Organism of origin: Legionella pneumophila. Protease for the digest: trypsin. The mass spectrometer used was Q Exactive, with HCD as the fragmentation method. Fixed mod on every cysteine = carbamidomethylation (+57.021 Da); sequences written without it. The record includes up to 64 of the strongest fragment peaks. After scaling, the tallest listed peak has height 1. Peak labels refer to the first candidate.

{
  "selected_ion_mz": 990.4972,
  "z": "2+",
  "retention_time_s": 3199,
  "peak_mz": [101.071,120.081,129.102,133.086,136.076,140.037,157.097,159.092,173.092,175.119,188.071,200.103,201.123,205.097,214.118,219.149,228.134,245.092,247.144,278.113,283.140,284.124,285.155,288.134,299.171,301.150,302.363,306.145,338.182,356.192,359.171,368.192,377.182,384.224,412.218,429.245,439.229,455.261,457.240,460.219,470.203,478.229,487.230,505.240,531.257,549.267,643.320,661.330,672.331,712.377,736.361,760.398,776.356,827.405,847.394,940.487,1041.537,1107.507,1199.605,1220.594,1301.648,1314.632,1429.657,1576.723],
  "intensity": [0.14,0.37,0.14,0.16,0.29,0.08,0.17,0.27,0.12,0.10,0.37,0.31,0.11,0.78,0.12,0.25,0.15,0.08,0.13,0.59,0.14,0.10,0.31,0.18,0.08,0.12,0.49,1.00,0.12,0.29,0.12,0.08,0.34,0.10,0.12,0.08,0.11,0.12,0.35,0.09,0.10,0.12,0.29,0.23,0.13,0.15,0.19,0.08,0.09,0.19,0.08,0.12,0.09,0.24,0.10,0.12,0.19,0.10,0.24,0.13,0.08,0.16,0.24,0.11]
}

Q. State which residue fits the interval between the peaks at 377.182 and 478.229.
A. Observed difference: 101.047. Matching residue: threonine (T). Residue mass: 101.048.

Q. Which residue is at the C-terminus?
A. Tryptophan, i.e. W.

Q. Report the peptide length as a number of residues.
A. The peptide has 20 residues.

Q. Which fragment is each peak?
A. 101.071 -> imm Q, 129.102 -> internal VG-CO, 136.076 -> imm Y, 157.097 -> internal VG, 159.092 -> imm W, 173.092 -> internal TA, 200.103 -> internal QA, 201.123 -> internal VT, 205.097 -> y1, 214.118 -> internal NV, 228.134 -> internal NL, 278.113 -> b2, 283.140 -> internal QAT-H2O, 285.155 -> internal GVQ, 288.134 -> y2-H2O, 299.171 -> internal ANL, 301.150 -> internal QAT, 306.145 -> y2, 356.192 -> internal GANL, 359.171 -> b3-H2O, 377.182 -> b3, 384.224 -> internal NLVG, 460.219 -> b4-H2O, 478.229 -> b4, 487.230 -> y4-H2O, 505.240 -> y4, 531.257 -> b5-H2O, 549.267 -> b5, 643.320 -> y6-H2O, 661.330 -> y6, 760.398 -> y7, 776.356 -> b8-H2O, 847.394 -> b9-H2O, 1041.537 -> y10-NH3, 1107.507 -> b12, 1220.594 -> b13, 1301.648 -> b14-H2O

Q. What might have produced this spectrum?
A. YNVTASGTAGANLVGVQATW - 0.99